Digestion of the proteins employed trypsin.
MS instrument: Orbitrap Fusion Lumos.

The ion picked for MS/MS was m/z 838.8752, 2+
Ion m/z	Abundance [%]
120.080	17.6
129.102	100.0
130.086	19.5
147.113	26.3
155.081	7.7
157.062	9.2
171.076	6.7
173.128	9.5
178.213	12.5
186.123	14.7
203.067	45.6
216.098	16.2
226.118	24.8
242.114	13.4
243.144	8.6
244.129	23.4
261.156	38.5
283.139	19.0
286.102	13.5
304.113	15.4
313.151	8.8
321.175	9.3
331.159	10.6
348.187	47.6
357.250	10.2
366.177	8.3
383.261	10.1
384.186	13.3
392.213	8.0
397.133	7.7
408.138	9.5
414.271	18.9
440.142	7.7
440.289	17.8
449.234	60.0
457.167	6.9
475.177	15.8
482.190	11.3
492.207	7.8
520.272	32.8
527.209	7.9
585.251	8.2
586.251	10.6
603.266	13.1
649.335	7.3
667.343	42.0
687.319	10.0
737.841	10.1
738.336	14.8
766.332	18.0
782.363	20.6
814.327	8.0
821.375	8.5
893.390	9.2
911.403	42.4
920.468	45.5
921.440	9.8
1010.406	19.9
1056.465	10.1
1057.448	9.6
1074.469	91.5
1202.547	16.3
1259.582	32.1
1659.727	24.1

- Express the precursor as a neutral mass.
  A neutral mass of 1675.736 Da follows from (m/z − 1.00728) × 2.

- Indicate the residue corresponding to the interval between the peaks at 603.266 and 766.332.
  Peak-to-peak difference 163.066; matches tyrosine (Y), residue mass 163.063.

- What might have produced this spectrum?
  SDTNGKYEDFATSNK (confidence 0.99)

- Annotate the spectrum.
  * 129.102 = y1-H2O
* 1074.469 = y9
* 449.234 = y4
* 348.187 = y3
* 203.067 = b2
* 911.403 = y8
* 667.343 = y6
* 261.156 = y2
* 520.272 = y5
* 1259.582 = y11
* 147.113 = y1
* 244.129 = y2-NH3
* 782.363 = y7
* 1010.406 = b9
* 130.086 = y1-NH3
* 766.332 = b7
* 120.080 = imm F
* 216.098 = internal TN
* 475.177 = b5
* 304.113 = b3
* 738.336 = a7
* 186.123 = internal GK
* 286.102 = b3-H2O
* 603.266 = b6
* 586.251 = b6-NH3
* 331.159 = y3-NH3
* 737.841 = y13++
* 1056.465 = y9-H2O
* 687.319 = y12++
* 1057.448 = y9-NH3
* 408.138 = internal YED
* 893.390 = y8-H2O
* 243.144 = y2-H2O
* 649.335 = y6-H2O
* 457.167 = b5-H2O

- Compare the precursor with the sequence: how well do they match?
  theoretical_mz=838.8736; error=+2.0 ppm.